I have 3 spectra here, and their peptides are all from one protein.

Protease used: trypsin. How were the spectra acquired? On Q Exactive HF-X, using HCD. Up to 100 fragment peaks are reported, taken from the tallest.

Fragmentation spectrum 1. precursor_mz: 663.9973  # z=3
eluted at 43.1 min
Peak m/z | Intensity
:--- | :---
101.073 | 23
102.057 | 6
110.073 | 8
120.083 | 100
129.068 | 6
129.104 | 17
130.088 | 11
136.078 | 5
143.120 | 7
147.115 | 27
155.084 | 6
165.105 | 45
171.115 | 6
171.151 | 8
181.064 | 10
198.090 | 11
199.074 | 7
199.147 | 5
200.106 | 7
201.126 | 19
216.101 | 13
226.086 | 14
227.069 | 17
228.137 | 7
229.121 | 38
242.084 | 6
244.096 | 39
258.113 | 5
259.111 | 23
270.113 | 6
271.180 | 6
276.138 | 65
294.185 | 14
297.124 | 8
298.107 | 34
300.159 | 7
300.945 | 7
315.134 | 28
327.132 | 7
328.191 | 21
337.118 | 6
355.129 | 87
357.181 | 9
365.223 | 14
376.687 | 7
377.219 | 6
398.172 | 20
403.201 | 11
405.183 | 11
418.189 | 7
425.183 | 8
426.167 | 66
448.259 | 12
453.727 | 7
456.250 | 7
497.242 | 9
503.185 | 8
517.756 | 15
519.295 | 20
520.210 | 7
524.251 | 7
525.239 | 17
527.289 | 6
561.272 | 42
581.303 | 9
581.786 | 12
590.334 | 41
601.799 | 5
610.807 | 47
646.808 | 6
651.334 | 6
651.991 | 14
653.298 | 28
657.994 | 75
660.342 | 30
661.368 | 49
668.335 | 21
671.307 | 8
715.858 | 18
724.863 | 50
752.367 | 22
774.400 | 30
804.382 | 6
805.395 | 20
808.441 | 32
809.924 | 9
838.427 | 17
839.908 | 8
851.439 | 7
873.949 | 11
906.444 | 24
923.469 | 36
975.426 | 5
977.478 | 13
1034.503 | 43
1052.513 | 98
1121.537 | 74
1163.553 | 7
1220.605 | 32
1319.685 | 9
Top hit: QDAGAVEVVSGATHSSEAFK (99%)
Fragment annotation: y1 +K (147.115); y2 +F (294.185); y3 +A (365.223); y5 +SE (581.303); y6 +S (668.335); y7 +H (805.395); y7^2+ (403.201); y8 +T (906.444); y8^2+ (453.727); y9 +A (977.478); y10 +G (1034.503); y10^2+ (517.756); y11 +S (1121.537); y11^2+ (561.272); y12 +V (1220.605); y12^2+ (610.807); y13 +V (1319.685); y13^2+ (660.342); y14^2+ +E (724.863); y15^2+ +V (774.400); y16^2+ +A (809.924); y17^2+ +G (838.427); y18^2+ +A (873.949); b2 +QD (244.096); b3 +A (315.134); b7 (671.307); y1-18 (129.104); y1-17 (130.088); y12-18^2+ (601.799); y13-18^2+ (651.334); y14-18^2+ (715.858); b2-18 (226.086); b2-17 (227.069); b3-18 (297.124); b3-17 (298.107); b4-17 (355.129); b5-18 (425.183); b5-17 (426.167); b6-18 (524.251); b6-17 (525.239); b7-18 (653.298); b8-18 (752.367); b9-18 (851.439); b17-18^2+ (804.382); a1 (101.073); a2 (216.101); parent-18^3+ (657.994); int(AG) (129.068); int(AV-28) (143.120); int(AV) (171.115); int(VV-28) (171.151); int(VV) (199.147); int(AGA) (200.106); int(VE-28) (201.126); int(GAV) (228.137); int(VE) (229.121); int(AVE) (300.159); int(VEV) (328.191); int(GAVE) (357.181); imm E (102.057); imm H (110.073); imm F (120.083)
Looks chimeric with: FQEDFAAAATTR/2 at m/z 664.32, with b2 (276.138); y3 (377.219); b3 (405.183); y4 (448.259); y5 (519.295); b4 (520.210); y6 (590.334); y7 (661.368); y8 (808.441); y9 (923.469); y10 (1052.513)

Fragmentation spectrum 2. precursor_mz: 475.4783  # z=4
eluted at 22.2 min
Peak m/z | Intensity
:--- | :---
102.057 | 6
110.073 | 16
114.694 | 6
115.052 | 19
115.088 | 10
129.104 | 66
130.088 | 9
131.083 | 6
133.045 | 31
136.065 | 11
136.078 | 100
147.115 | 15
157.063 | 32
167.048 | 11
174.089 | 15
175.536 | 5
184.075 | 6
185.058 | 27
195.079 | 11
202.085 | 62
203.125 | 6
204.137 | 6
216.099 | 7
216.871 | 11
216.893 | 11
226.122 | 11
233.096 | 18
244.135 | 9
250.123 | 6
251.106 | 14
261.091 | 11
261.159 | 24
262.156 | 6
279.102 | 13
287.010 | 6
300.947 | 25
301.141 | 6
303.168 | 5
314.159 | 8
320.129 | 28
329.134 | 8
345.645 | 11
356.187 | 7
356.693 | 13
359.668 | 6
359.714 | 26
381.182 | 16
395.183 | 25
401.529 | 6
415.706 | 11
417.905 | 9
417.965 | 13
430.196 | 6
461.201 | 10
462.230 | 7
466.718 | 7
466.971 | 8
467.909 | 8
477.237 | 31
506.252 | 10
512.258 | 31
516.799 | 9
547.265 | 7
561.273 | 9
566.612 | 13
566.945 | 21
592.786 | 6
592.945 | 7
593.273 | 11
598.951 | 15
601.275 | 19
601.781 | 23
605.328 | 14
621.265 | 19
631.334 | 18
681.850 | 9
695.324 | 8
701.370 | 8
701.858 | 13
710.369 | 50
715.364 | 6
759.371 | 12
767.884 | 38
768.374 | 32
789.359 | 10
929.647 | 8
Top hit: SNYDGTNDKGEIKSENK (99%)
Fragment annotation: y1 +K (147.115); y2 +N (261.159); y2^2+ (131.083); y4 +SE (477.237); y5 +K (605.328); y5^2+ (303.168); y6^2+ +I (359.714); y9^2+ +KGE (516.799); y11^2+ +ND (631.334); y12^2+ +T (681.850); y13^2+ +G (710.369); y14^2+ +D (767.884); y14^3+ (512.258); y15^3+ +Y (566.612); b2 +SN (202.085); y1-18 (129.104); y1-17 (130.088); y2-17 (244.135); y13-18^2+ (701.370); y13-17^2+ (701.858); y14-17^2+ (759.371); b2-18 (184.075); b2-17 (185.058); a2 (174.089); int(DKGE) (430.196); imm E (102.057); imm Y (136.078); y15^3+ 13C (566.945)

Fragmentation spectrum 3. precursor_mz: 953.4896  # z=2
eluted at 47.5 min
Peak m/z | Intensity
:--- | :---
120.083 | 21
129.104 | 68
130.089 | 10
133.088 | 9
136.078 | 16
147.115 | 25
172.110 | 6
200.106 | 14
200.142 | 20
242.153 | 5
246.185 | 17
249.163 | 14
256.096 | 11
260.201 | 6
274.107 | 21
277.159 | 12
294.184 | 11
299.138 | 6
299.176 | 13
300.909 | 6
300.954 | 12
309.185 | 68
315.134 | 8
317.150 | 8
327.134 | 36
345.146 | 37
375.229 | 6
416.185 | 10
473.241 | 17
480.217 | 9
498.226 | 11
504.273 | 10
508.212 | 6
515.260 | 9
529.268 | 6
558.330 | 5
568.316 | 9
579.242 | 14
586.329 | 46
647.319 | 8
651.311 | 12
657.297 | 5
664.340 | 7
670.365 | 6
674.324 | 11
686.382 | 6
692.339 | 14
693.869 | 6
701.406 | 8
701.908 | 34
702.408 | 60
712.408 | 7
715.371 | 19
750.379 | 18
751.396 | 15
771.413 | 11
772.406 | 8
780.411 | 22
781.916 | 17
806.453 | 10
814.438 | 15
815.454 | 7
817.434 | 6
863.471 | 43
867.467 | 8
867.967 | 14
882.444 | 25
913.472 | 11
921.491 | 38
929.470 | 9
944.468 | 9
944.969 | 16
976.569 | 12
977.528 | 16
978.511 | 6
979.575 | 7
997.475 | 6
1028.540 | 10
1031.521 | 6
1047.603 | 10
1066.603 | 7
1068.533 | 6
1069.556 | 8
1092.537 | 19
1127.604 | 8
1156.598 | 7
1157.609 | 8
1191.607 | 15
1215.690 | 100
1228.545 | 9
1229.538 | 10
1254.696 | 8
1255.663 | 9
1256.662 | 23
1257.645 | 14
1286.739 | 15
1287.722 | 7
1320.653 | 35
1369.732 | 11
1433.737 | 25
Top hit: GDTAKIEVDNIVM[Oxidation]EEVK (99%)
Fragment annotation: y1 +K (147.115); y2 +V (246.185); y3 +E (375.229); y4 +E (504.273); y5 +M[Oxidation] (651.311); y6 +V (750.379); y7 +I (863.471); y9 +DN (1092.537); y10 +V (1191.607); y11 +E (1320.653); y12 +I (1433.737); y15^2+ +TAK (867.467); b3 +GDT (274.107); b4 +A (345.146); b5 +K (473.241); b6 +I (586.329); b7 +E (715.371); b8 +V (814.438); b9 +D (929.470); b11 +NI (1156.598); b12 +V (1255.663); y1-18 (129.104); y1-17 (130.089); y6-64 (686.382); y9-64 (1028.540); y10-64 (1127.604); y11-64 (1256.662); y12-64 (1369.732); b3-18 (256.096); b4-18 (327.134); b6-18 (568.316); a4 (317.150); a6 (558.330); parent-64^2+ (921.491); parent-17^2+ (944.969); y15^2+ 13C (867.967); b11 13C (1157.609)
Looks chimeric with: IYTDQAPAAIGPYSQAIK/2 at m/z 954.01, with y2 (260.201); b2 (277.159); b6 (692.339); y7 (806.453); y10 (1047.603); y12 (1215.690)

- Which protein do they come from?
  Extracellular electron transfer flavoprotein PplA (pplA, A0AAW9K6Z1, Carnobacterium maltaromaticum).

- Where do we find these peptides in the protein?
  SNYDGTNDKGEIKSENK (219-235), QDAGAVEVVSGATHSSEAFK (264-283), GDTAKIEVDNIVMEEVK (296-312).

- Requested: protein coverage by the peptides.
  17% of the protein: 54 of 312 residues.